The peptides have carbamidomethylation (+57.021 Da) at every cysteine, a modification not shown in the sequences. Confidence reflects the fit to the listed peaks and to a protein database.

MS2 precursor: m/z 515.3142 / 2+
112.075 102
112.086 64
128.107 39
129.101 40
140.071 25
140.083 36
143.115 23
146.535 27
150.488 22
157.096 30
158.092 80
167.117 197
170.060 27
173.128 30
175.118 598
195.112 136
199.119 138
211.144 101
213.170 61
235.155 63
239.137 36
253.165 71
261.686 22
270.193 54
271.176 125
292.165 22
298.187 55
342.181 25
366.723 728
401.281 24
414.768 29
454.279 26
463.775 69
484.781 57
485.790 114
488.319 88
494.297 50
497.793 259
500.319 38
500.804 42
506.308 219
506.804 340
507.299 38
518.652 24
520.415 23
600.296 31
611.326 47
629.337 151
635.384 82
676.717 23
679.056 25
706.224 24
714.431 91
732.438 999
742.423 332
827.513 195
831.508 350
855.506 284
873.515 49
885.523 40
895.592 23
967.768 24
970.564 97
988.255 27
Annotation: y1 +R (175.118); y4 +SLL (488.319); y5 +F (635.384); y6 +P (732.438); y6++ (366.723); y7 +V (831.508); b1 +[+42.0106]-R (199.119); b2 +V (298.187); b5 +PFS (629.337); b6 +L (742.423); b7 +L (855.506); y1-NH3 (158.092); y2-NH3 (271.176); y6-H2O (714.431); b5-H2O (611.326); a2 (270.193); a7 (827.513); prec-H2O++ (506.308); prec-NH3++ (506.804); R-NH3 immonium (112.086)
Possible peptides:
1. [+42.0106]-RVPFSLLR | 0.99
Elemental formula: C48H80N14O11
Theoretical neutral mass: 1028.6131 Da
Precursor mass error: +0.7 ppm
Share of listed intensity explained: 69%
Bonds covered: 7 of 7
Protein match: Heat shock protein beta-1 (HSPB1, P04792)
Neutral mass: 1028.614 Da

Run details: The biological material was derived from Homo sapiens. Proteins were proteolysed with trypsin. The experiment used HCD for fragmentation.